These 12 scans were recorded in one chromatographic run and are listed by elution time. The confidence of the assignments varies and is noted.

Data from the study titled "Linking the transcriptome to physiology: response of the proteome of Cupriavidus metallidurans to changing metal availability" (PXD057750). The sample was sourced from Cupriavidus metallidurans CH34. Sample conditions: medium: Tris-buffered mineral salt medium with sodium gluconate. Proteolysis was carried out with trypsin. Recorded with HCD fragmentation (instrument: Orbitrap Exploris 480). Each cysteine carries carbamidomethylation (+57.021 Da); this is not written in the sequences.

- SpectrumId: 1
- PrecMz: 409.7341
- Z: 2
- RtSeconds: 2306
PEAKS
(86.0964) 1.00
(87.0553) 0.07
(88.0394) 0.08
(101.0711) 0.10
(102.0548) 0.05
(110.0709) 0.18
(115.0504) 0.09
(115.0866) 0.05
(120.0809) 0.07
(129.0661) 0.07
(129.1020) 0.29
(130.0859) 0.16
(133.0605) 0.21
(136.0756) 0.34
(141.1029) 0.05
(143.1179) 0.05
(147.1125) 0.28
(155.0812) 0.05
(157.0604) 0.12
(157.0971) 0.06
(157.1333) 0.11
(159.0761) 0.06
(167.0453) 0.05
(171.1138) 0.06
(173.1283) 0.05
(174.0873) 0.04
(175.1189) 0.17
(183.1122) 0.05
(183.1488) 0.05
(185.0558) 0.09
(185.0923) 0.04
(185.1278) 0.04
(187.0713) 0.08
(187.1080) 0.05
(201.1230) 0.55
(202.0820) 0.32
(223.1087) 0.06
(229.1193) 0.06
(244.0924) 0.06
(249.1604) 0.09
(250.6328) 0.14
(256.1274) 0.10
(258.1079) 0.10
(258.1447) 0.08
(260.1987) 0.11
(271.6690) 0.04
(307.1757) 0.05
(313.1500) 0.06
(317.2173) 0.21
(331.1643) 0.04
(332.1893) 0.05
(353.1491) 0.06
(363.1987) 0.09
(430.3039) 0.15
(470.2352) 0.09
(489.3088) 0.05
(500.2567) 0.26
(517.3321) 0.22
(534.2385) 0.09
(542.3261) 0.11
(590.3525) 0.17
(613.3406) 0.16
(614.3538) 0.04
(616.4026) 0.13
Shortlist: {"DLTTQLK": 0.90}
Matched intensity: 37%
Protein match: Periplasmic tricarboxylate binding receptor (TctC) (tctC, Q1LHF5)
Protein positions: 142-148
Species: Cupriavidus metallidurans
Peaks accounted for: 147.1125 y1, 260.1987 y2, 489.3088 y4, 590.3525 y5, 229.1193 b2, 129.1020 y1-H2O, 130.0859 y1-NH3, 88.0394 a1, 201.1230 a2, 313.1500 int TTQ-H2O, 331.1643 int TTQ, 86.0964 imm L/I, 101.0711 imm Q

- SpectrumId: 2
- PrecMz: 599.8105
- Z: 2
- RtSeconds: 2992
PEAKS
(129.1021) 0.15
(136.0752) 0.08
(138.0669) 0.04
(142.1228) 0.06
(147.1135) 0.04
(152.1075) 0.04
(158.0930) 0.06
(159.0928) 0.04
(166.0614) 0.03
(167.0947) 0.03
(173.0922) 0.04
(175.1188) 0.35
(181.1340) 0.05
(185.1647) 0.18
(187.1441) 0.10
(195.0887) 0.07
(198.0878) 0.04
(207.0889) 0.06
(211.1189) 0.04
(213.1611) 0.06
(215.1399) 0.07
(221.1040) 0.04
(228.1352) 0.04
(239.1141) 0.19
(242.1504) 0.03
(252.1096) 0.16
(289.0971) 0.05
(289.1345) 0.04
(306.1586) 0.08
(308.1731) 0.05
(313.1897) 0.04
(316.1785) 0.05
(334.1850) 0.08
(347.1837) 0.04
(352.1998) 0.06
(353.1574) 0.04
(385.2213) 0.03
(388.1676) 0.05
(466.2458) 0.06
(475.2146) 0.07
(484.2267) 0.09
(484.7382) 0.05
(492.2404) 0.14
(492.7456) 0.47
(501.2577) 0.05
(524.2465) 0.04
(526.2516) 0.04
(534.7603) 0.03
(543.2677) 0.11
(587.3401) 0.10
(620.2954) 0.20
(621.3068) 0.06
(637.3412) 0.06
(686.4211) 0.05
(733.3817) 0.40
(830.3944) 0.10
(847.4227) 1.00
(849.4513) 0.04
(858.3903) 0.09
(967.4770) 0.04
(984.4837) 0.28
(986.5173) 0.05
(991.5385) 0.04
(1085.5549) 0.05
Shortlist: {"LTHNLQWMR": 0.99}
Matched intensity: 68%
Protein match: Enzyme (Rmet_4770, Q1LDZ4)
Protein positions: 54-62
Species: Cupriavidus metallidurans
Peaks accounted for: 175.1188 y1, 306.1586 y2, 492.2404 y3, 620.2954 y4, 733.3817 y5, 847.4227 y6, 984.4837 y7, 492.7456 y7(2+), 543.2677 y8(2+), 215.1399 b2, 352.1998 b3, 466.2458 b4, 158.0930 y1-NH3, 289.1345 y2-NH3, 475.2146 y3-NH3, 830.3944 y6-NH3, 484.2267 y7-NH3(2+), 534.7603 y8-NH3(2+), 334.1850 b3-H2O, 187.1441 a2, 211.1189 int TH-CO, 221.1040 int TH-H2O, 228.1352 int NL, 239.1141 int TH, 242.1504 int LQ, 252.1096 int HN, 353.1574 int THN, 159.0928 imm W

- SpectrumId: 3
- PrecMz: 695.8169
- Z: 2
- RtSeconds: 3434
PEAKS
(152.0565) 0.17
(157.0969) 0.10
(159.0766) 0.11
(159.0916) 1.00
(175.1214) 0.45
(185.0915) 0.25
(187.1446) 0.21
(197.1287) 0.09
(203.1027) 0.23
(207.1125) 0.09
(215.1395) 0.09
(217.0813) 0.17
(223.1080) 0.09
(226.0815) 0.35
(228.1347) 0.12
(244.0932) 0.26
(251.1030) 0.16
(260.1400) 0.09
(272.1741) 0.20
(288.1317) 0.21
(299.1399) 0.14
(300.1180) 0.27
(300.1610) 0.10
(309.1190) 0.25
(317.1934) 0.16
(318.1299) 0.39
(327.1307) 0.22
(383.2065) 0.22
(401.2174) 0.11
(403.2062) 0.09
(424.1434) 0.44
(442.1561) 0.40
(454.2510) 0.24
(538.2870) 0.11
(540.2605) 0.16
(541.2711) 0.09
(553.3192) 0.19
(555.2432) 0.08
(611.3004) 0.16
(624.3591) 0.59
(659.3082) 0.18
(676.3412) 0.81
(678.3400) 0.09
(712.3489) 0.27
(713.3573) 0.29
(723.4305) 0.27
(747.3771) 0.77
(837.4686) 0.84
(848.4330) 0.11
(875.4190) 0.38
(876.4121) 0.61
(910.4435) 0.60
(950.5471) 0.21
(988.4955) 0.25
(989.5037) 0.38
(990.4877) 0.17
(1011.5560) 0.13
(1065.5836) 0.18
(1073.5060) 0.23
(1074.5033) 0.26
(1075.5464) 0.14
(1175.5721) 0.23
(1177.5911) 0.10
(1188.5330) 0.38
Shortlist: {"TTDYYAPQFER": 0.99}
Matched intensity: 28%
Protein match: dTDP-4-dehydrorhamnose 3,5-epimerase (rfbC, Q1LJS1)
Protein positions: 135-145
Species: Cupriavidus metallidurans
Peaks accounted for: 175.1214 y1, 676.3412 y5, 747.3771 y6, 910.4435 y7, 1073.5060 y8, 1188.5330 y9, 203.1027 b2, 318.1299 b3, 185.0915 b2-H2O, 300.1180 b3-H2O, 1074.5033 y8 13C
Another precursor seems to contribute: ITWLYTAHNNR (2+), giving 215.1395 b2, 401.2174 b3, 403.2062 y3, 540.2605 y4, 611.3004 y5, 712.3489 y6, 988.4955 y8

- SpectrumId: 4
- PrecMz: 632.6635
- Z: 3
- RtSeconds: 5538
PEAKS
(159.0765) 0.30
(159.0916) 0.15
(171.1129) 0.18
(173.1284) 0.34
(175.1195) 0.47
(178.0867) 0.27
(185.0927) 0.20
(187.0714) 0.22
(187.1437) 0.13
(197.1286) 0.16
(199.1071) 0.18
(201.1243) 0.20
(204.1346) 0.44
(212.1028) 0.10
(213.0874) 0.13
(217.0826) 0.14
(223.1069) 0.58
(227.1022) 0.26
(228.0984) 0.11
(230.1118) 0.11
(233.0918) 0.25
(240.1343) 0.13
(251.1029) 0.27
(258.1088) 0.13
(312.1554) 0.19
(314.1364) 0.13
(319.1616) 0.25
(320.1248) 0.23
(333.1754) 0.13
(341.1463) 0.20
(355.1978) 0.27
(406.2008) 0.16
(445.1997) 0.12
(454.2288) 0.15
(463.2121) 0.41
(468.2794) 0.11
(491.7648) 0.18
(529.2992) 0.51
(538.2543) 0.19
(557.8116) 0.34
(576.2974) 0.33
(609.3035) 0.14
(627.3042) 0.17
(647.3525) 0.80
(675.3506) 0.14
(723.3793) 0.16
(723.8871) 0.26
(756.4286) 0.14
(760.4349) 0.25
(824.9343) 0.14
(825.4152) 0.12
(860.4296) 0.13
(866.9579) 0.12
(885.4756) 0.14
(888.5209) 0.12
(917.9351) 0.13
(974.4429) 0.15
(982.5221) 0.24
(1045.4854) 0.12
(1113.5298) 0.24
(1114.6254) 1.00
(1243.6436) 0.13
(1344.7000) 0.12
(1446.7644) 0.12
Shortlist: {"YSSITTEPEKLPFIDR": 0.99}
Matched intensity: 38%
Protein match: Aminotransferase (asdA, Q1LLW3)
Protein positions: 353-368
Species: Cupriavidus metallidurans
Peaks accounted for: 175.1195 y1, 647.3525 y5, 760.4349 y6, 888.5209 y7, 1114.6254 y9, 557.8116 y9(2+), 1243.6436 y10, 1344.7000 y11, 723.3793 y12(2+), 866.9579 y15(2+), 251.1029 b2, 233.0918 b2-H2O, 320.1248 b3-H2O, 223.1069 a2, 355.1978 int PEK, 468.2794 int PEKL, 723.8871 y12(2+) 13C
Another precursor seems to contribute: ESIVNSGLDPENLPVADK (3+), giving 217.0826 b2, 333.1754 y3, 529.2992 y5, 756.4286 y7, 982.5221 y9

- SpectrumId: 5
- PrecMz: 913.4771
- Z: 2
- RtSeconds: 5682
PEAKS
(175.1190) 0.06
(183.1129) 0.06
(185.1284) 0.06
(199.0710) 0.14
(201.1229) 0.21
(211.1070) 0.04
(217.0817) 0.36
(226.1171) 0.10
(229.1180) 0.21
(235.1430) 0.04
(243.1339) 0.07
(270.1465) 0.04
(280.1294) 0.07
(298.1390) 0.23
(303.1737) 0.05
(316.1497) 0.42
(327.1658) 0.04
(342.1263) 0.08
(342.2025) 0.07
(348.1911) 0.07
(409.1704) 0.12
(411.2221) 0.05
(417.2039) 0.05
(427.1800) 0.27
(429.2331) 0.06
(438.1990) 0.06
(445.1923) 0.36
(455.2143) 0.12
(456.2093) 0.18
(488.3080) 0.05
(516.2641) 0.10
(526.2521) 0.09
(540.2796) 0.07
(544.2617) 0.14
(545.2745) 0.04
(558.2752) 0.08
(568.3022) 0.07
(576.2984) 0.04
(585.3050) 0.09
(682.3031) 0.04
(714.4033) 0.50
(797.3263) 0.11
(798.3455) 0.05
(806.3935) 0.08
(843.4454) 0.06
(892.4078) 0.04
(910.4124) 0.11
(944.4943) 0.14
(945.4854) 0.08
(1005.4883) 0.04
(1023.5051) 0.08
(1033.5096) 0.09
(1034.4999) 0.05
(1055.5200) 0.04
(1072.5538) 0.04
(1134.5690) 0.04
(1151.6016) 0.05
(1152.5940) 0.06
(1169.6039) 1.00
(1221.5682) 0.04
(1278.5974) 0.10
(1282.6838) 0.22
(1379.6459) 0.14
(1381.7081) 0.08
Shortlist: {"EVSEVLPQTEPEDLIK": 0.99}
Matched intensity: 71%
Protein match: ATP-dependent Clp protease ATP-binding subunit ClpX (clpX, Q1LM63)
Protein positions: 283-298
Species: Cupriavidus metallidurans
Peaks accounted for: 488.3080 y4, 714.4033 y6, 843.4454 y7, 944.4943 y8, 1072.5538 y9, 1169.6039 y10, 585.3050 y10(2+), 1282.6838 y11, 229.1180 b2, 316.1497 b3, 445.1923 b4, 544.2617 b5, 1055.5200 y9-NH3, 1151.6016 y10-H2O, 576.2984 y10-H2O(2+), 211.1070 b2-H2O, 298.1390 b3-H2O, 427.1800 b4-H2O, 526.2521 b5-H2O, 201.1229 a2, 516.2641 a5, 199.0710 int SE-H2O, 217.0817 int SE, 226.1171 int PQ, 327.1658 int PQT, 342.1263 int PED, 342.2025 int EVL, 429.2331 int SEVL, 455.2143 int PEDL, 456.2093 int PQTE, 682.3031 int PQTEPE

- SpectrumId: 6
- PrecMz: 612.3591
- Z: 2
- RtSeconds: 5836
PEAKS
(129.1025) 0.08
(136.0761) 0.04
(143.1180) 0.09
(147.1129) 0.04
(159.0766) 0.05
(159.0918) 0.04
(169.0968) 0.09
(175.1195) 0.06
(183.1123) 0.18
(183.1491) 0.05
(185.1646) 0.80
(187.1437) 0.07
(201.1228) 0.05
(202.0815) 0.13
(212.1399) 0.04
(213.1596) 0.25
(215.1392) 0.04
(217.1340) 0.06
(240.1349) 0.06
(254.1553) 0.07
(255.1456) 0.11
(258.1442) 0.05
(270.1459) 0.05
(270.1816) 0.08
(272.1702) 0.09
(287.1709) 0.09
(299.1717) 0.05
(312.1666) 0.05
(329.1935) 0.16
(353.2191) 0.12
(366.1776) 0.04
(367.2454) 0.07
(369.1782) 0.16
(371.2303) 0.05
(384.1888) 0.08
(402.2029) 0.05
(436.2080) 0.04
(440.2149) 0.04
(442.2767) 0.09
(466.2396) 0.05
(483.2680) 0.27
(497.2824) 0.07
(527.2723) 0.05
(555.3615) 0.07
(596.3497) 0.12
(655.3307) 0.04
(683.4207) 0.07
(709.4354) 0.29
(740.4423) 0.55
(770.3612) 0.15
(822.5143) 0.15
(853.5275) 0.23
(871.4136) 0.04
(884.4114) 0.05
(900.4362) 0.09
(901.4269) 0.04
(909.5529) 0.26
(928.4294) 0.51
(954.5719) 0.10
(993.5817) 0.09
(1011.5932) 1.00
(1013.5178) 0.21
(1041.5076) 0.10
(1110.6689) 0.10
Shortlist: {"SGGLSILIPNPR": 0.99}
Matched intensity: 20%
Protein match: Long-chain-fatty-acid--CoA ligase (fadD, Q1LIK6)
Protein positions: 278-289
Species: Cupriavidus metallidurans
Peaks accounted for: 175.1195 y1, 272.1702 y2, 483.2680 y4, 596.3497 y5, 709.4354 y6, 822.5143 y7, 909.5529 y8, 202.0815 b3, 402.2029 b5, 255.1456 y2-NH3, 466.2396 y4-NH3, 384.1888 b5-H2O
Another precursor seems to contribute: IVGTLGQILGPR (2+), giving 213.1596 b2, 270.1816 b3, 329.1935 y3, 371.2303 b4, 442.2767 y4, 555.3615 y5, 683.4207 y6, 740.4423 y7, 853.5275 y8, 954.5719 y9, 1011.5932 y10, 1110.6689 y11

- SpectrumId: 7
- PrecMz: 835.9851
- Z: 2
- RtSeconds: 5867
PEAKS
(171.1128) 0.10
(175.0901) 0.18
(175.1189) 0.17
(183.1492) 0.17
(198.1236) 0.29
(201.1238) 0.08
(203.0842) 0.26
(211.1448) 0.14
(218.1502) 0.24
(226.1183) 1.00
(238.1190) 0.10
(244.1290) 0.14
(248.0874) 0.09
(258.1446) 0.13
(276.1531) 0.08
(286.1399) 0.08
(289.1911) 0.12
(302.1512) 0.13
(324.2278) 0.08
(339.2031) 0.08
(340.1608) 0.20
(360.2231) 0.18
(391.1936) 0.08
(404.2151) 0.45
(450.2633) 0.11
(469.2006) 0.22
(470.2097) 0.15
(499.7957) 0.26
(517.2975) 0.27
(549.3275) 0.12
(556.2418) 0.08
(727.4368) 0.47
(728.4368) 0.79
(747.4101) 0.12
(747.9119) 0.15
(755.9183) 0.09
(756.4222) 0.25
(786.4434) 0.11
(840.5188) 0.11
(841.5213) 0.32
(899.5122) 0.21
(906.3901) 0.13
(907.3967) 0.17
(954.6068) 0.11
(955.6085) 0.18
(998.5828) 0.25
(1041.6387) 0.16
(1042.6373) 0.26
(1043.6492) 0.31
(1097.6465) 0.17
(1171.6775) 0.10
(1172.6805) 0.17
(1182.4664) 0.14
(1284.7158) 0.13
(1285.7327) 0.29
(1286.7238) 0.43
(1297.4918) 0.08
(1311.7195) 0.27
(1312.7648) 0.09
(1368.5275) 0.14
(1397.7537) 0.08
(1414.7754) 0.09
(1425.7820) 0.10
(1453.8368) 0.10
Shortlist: {"RIVNMTALVVVDAAAK": 0.90}
Matched intensity: 19%
Protein match: Fused malic enzyme oxidoreductase phosphotransacetylase (maeB1, Q1LIV8)
Protein positions: 845-860
Species: Cupriavidus metallidurans
Peaks accounted for: 218.1502 y2, 289.1911 y3, 360.2231 y4, 786.4434 b7, 899.5122 b8, 450.2633 b8(2+), 998.5828 b9, 499.7957 b9(2+), 1097.6465 b10, 549.3275 b10(2+), 1311.7195 b12, 1453.8368 b14, 201.1238 y2-NH3, 1284.7158 y13-H2O

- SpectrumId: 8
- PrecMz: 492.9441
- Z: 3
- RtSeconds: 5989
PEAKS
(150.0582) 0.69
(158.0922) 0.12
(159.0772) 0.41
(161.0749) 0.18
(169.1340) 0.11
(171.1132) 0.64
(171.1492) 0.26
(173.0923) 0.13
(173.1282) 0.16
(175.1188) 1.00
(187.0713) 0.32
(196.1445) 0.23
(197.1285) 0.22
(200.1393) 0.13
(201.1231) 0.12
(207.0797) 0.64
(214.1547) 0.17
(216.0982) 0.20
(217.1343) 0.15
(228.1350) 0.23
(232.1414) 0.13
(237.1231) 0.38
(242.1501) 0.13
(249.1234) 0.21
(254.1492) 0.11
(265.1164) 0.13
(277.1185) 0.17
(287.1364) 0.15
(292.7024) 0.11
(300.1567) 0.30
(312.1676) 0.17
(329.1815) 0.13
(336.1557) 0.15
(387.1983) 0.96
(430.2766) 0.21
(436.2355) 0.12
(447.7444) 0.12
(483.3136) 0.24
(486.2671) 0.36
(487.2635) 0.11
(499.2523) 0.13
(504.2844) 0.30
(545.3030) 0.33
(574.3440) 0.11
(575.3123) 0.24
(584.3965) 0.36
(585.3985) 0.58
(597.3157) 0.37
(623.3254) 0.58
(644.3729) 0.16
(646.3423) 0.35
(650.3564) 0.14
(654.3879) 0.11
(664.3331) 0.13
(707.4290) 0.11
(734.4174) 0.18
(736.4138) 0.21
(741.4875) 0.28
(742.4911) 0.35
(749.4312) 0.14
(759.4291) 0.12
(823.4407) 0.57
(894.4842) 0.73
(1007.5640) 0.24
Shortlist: {"IGLGELASLHVPDR": 0.99}
Matched intensity: 41%
Protein match: Rhodanese-related sulfurtransferase (Rmet_2215, Q1LL82)
Protein positions: 271-284
Species: Cupriavidus metallidurans
Peaks accounted for: 175.1188 y1, 387.1983 y3, 486.2671 y4, 623.3254 y5, 312.1676 y5(2+), 736.4138 y6, 823.4407 y7, 894.4842 y8, 447.7444 y8(2+), 1007.5640 y9, 504.2844 y9(2+), 597.3157 y11(2+), 171.1132 b2, 654.3879 b7, 158.0922 y1-NH3, 487.2635 precursor-NH3(3+), 228.1350 int GLG, 300.1567 int LGE

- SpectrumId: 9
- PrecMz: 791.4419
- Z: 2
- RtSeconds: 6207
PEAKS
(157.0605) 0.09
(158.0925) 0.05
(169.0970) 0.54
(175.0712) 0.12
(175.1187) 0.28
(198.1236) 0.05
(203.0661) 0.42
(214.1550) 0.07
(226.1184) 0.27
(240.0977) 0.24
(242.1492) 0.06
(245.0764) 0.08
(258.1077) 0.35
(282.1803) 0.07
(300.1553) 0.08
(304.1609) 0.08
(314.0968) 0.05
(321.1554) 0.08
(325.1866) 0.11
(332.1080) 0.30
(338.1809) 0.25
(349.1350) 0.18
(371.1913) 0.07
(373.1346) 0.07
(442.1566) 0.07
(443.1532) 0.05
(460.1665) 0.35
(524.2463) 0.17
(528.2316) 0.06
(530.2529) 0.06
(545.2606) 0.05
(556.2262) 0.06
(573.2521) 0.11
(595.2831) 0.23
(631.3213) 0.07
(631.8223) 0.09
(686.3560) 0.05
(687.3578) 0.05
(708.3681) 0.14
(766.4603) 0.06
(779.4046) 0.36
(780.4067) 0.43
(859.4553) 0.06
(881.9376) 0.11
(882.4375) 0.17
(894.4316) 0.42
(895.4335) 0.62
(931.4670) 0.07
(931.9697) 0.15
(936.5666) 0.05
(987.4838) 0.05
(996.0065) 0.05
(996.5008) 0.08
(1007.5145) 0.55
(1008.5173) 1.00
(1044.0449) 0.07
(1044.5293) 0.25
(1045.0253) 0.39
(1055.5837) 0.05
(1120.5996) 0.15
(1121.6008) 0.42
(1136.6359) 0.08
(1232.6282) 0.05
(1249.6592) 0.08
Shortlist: {"QFAVEAGLGPVLQPR": 0.60}
Peaks accounted for: 175.1187 y1, 766.4603 y7, 936.5666 y9, 1136.6359 y11, 158.0925 y1-NH3

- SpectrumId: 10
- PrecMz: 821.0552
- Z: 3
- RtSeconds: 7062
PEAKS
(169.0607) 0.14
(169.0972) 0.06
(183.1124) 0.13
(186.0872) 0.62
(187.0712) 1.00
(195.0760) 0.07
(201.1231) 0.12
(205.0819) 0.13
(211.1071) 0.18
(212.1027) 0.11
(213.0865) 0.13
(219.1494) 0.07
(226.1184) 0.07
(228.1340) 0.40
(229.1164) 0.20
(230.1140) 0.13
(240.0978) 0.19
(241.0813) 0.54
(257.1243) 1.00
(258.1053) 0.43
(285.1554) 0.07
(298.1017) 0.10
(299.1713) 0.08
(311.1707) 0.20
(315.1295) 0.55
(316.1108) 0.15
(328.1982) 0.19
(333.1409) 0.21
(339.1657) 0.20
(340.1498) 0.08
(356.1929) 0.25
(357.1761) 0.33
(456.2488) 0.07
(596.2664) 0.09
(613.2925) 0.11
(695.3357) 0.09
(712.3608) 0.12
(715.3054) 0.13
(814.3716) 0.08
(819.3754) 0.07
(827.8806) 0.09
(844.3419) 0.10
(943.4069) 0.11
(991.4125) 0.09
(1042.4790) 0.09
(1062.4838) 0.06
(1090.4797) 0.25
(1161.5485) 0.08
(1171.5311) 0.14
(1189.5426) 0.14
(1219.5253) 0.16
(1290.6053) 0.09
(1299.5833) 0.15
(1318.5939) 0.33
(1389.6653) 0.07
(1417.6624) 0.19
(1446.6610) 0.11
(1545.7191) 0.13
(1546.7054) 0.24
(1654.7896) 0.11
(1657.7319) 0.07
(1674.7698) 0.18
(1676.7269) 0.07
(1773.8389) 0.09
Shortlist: {"ANAVQEVVEAARGDDEFVEVQEG": 0.90}
Matched intensity: 55%
Protein match: Small ribosomal subunit protein uS2 (rpsB, Q1LNF8)
Protein positions: 225-247
Species: Cupriavidus metallidurans
Peaks accounted for: 205.0819 y2, 333.1409 y3, 186.0872 b2, 257.1243 b3, 356.1929 b4, 613.2925 b6, 712.3608 b7, 827.8806 b16(2+), 187.0712 y2-H2O, 315.1295 y3-H2O, 316.1108 y3-NH3, 169.0607 b2-NH3, 240.0978 b3-NH3, 339.1657 b4-NH3, 596.2664 b6-NH3, 695.3357 b7-NH3, 819.3754 b16-NH3(2+), 328.1982 a4, 201.1231 int EV-CO, 211.1071 int EV-H2O, 228.1340 int VQ, 229.1164 int EV, 285.1554 int NAV, 299.1713 int AVQ, 357.1761 int VQE

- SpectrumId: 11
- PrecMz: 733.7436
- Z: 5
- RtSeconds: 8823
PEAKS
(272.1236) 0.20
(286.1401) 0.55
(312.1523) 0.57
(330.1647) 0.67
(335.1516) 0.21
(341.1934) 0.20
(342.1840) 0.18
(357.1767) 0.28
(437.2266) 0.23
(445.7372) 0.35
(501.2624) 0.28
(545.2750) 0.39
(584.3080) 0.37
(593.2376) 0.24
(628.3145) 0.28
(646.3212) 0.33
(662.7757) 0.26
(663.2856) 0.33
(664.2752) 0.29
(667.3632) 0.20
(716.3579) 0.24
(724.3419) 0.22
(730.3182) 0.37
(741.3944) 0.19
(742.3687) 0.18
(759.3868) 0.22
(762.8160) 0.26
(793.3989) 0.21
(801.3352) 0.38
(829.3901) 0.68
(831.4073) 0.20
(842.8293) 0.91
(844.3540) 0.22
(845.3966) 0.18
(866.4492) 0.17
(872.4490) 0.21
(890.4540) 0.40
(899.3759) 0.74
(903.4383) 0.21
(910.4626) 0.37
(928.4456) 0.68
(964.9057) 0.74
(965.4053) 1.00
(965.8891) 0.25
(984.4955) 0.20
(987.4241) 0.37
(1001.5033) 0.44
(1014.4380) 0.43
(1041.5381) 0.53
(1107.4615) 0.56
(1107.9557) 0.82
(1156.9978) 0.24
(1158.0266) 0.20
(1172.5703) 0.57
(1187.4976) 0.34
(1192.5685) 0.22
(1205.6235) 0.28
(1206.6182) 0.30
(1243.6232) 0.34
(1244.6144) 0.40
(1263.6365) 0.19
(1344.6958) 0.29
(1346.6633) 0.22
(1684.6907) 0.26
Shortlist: {"DITLDQGKPLAEAVGEVMICAEHAEWHAEECR": 0.90}
Matched intensity: 46%
Protein match: Succinate-semialdehyde dehydrogenase (gabD, Q1LG97)
Protein positions: 87-118
Species: Cupriavidus metallidurans
Peaks accounted for: 335.1516 y2, 593.2376 y4, 664.2752 y5, 801.3352 y6, 987.4241 y7, 1187.4976 y9, 662.7757 y10(2+), 762.8160 y12(2+), 1684.6907 y13, 842.8293 y13(2+), 899.3759 y14(2+), 964.9057 y15(2+), 1014.4380 y16(2+), 1107.4615 y18(2+), 1156.9978 y19(2+), 330.1647 b3, 312.1523 b3-H2O, 1263.6365 b12-H2O, 272.1236 int AEA, 286.1401 int VGE, 357.1767 int LDQ, 965.4053 y15(2+) 13C, 1107.9557 y18(2+) 13C

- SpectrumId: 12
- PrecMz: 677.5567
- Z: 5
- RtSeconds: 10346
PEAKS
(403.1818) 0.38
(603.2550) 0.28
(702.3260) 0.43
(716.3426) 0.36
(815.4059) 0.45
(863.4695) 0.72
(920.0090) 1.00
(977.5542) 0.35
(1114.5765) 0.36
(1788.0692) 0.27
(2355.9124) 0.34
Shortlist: {"ISSDIEAVLSAADCLIDFTRPEGTLAHLAVAK": 0.60}
Peaks accounted for: 863.4695 y16(2+), 920.0090 y17(2+), 403.1818 b4, 716.3426 b7, 815.4059 b8